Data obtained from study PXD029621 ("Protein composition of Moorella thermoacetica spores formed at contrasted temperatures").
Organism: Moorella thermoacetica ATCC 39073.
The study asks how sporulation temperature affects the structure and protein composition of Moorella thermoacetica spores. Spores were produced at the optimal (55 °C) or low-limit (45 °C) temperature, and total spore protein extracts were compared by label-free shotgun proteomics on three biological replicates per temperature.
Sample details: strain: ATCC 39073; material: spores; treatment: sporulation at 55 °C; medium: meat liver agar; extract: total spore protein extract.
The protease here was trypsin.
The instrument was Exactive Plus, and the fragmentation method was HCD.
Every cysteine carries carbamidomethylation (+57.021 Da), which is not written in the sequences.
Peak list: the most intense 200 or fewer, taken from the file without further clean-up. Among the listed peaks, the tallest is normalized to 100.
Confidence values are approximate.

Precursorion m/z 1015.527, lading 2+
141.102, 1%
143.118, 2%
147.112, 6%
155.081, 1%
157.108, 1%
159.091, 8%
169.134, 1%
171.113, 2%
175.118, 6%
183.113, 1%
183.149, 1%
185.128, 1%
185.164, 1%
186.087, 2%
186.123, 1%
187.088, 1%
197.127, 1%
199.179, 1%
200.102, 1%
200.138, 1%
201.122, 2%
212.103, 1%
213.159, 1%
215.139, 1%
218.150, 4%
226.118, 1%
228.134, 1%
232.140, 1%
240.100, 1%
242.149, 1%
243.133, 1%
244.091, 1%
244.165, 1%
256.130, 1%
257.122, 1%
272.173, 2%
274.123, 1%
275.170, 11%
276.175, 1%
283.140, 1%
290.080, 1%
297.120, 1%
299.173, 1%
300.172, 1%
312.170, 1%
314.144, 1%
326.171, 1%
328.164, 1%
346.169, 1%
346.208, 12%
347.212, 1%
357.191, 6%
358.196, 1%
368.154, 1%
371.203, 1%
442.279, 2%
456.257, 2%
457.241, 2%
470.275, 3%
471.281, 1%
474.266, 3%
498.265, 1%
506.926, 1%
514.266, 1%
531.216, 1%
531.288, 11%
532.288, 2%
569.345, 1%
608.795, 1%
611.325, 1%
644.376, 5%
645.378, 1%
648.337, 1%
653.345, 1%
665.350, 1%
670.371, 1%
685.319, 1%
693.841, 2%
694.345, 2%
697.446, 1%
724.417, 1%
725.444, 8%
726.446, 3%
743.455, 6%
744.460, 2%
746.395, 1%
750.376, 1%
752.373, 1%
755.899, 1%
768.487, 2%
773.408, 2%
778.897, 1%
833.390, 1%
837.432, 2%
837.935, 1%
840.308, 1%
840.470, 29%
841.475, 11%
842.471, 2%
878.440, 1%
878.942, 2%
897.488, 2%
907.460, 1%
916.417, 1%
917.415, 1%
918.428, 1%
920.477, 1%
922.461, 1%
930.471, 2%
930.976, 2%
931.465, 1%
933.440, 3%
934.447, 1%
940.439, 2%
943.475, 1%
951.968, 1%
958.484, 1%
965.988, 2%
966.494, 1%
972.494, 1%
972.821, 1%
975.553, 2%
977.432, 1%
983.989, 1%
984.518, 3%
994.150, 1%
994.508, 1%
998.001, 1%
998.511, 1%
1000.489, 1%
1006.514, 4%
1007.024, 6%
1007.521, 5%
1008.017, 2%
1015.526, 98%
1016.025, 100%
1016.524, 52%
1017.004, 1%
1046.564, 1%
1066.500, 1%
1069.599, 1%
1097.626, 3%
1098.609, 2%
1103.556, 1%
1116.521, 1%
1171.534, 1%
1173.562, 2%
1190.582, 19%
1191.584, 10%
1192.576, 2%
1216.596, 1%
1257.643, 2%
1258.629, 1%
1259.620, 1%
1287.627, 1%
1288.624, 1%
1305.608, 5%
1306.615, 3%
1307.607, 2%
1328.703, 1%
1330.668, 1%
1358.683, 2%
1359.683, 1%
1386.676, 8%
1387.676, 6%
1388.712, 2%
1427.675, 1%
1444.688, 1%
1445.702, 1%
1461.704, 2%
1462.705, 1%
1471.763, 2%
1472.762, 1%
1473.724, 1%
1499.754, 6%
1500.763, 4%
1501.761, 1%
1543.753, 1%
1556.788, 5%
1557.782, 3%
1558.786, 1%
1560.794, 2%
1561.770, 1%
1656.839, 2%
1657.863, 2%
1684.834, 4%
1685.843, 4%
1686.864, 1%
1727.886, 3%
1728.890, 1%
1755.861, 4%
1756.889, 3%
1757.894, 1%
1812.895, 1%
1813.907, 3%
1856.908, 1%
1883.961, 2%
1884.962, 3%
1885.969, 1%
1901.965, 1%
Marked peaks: 143.118: a2; 147.112: y1; 159.091: imm(W); 171.113: b2; 185.164: int(IV-CO); 186.087: int(GQ); 187.088: int(GQ) M+1; 200.102: int(QA); 200.138: y2-H2O; 201.122: y2-NH3; 213.159: int(IV); 215.139: int(EL-CO); 218.150: y2; 243.133: int(EL); 257.122: int(GQA); 272.173: int(WI-CO); 274.123: int(LC); 275.170: y3; 276.175: y3 M+1; 290.080: int(CE); 299.173: int(LGQ); 300.172: int(WI); 314.144: int(GQAG); 346.208: y4; 347.212: y4 M+1; 357.191: b3; 358.196: b3 M+1; 371.203: int(VRD); 442.279: a4; 457.241: y5-NH3; 470.275: b4; 471.281: b4 M+1; 474.266: y5; 514.266: y6-NH3; 531.288: y6; 532.288: y6 M+1; 569.345: b5; 644.376: y7; 645.378: y7 M+1; 685.319: b12-NH3^2; 693.841: b12^2; 694.345: b12^2 M+1; 697.446: a6; 725.444: b6; 726.446: b6 M+1; 750.376: b13^2; 773.408: y8; 778.897: b14^2; 837.432: y16^2; 837.935: y16^2 M+1; 840.470: b7; 841.475: b7 M+1; 842.471: b7 M+2; 878.440: b16^2; 897.488: b8; 916.417: y9-NH3; 917.415: y9-NH3 M+1; 930.471: y17^2; 930.976: y17^2 M+1; 933.440: y9; 934.447: y9 M+1; 965.988: y18^2; 966.494: y18^2 M+1; 984.518: b9; 1006.514: p-H2O^2; 1007.024: p-NH3^2; 1007.521: p-NH3^2 M+1; 1008.017: p-NH3^2 M+2; 1015.526: p^2; 1016.025: p^2 M+1; 1016.524: p^2 M+2; 1116.521: y11-NH3; 1173.562: y12-NH3; 1190.582: y12; 1191.584: y12 M+1; 1257.643: b11; 1305.608: y13; 1306.615: y13 M+1; 1307.607: y13 M+2; 1358.683: a12; 1359.683: a12 M+1; 1386.676: b12; 1387.676: b12 M+1; 1444.688: y14-NH3; 1445.702: y14-NH3 M+1; 1461.704: y14; 1462.705: y14 M+1; 1471.763: a13; 1472.762: a13 M+1; 1499.754: b13; 1500.763: b13 M+1; 1501.761: b13 M+2; 1543.753: y15-NH3; 1556.788: b14; 1557.782: b14 M+1; 1558.786: b14 M+2; 1560.794: y15; 1656.839: y16-NH3; 1684.834: b15; 1685.843: b15 M+1; 1727.886: a16; 1728.890: a16 M+1; 1755.861: b16; 1812.895: b17; 1883.961: b18; 1884.962: b18 M+1; 1885.969: b18 M+2
Candidate peptides:
  VAWIVRDGSLCELGQAGAK: 99%
Formula: C88H144N26O27S
Monoisotopic mass: 2029.0415 Da
Share of listed intensity explained: 86%
Cleavages seen: 18 of 18
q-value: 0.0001
From protein: NADP(+)-dependent formate dehydrogenase subunit beta (fdhB, P77907)
Residues: 106-124
Protein's organism: Moorella thermoacetica
Stretches of unproven order: none